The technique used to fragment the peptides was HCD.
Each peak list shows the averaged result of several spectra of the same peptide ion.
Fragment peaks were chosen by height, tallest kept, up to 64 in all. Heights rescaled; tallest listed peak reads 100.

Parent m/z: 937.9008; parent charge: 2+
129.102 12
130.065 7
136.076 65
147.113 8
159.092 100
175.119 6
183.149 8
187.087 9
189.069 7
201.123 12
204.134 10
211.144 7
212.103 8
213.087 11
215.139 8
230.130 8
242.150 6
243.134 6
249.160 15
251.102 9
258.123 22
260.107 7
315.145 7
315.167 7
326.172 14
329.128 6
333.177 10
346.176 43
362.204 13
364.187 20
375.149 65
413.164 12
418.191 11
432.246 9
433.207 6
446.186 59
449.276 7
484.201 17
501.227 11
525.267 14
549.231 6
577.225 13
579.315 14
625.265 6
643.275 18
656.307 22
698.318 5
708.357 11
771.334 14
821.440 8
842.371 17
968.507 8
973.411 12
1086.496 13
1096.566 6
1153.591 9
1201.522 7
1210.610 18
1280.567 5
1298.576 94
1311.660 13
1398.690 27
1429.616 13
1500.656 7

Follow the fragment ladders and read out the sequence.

For precursor m/z 937.9008 and charge 2+: neutral mass 1873.787 Da.

Take water plus a proton (19.018) as the start and read the y series from the C-terminus:
y1 147.113: +128.095 = K
y3 362.204: +215.091 = a gap that may be N + T, or Q + S (this step gives no order)
y4 525.267: +163.063 = Y
y5 656.307: +131.040 = M
y6 771.334: +115.027 = D
y7 842.371: +71.037 = A
y8 973.411: +131.040 = M
y9 1086.496: +113.085 = L/I
y10 1201.522: +115.026 = D
y11 1298.576: +97.054 = P
y12 1429.616: +131.040 = M
y13 1500.656: +71.040 = A
Whole peptide (MH+) minus the last y ion: 374.14 = a gap that this step does not resolve

b series, reading in from the N-terminus, initial value a proton (1.007):
b2 189.069: +188.062 = a gap that may be G + M, or S + T (this step gives no order)
b3 375.149: +186.080 = W
b4 446.186: +71.037 = A
b5 577.225: +131.039 = M

These steps get as far as [188.062 Da]WAMPDLMADMY[215.091 Da]K, leaving the gaps open. Leu and Ile weigh the same, so both are written L.

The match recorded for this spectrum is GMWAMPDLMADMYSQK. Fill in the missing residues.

Gap 188.062 -> GM (188.062)
Gap 215.091 -> SQ (215.091)
Its calculated mass is 1873.787 Da, and the precursor gives 1873.787.

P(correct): 99%
Ions assigned:
| m/z | ion |
|---|---|
| 129.102 | y_1-18 |
| 136.076 | imm(Y) |
| 147.113 | y_1 |
| 159.092 | imm(W) |
| 189.069 | b_2 |
| 213.087 | int(PD) |
| 230.130 | int(WA-28) |
| 251.102 | int(YS) |
| 258.123 | int(WA) |
| 326.172 | int(PDL) |
| 362.204 | y_3 |
| 375.149 | b_3 |
| 418.191 | a_4 |
| 446.186 | b_4 |
| 525.267 | y_4 |
| 549.231 | a_5 |
| 577.225 | b_5 |
| 643.275 | int(PDLMAD) |
| 656.307 | y_5 |
| 771.334 | y_6 |
| 842.371 | y_7 |
| 973.411 | y_8 |
| 1086.496 | y_9 |
| 1201.522 | y_10 |
| 1280.567 | y_11-18 |
| 1298.576 | y_11 |
| 1429.616 | y_12 |
| 1500.656 | y_13 |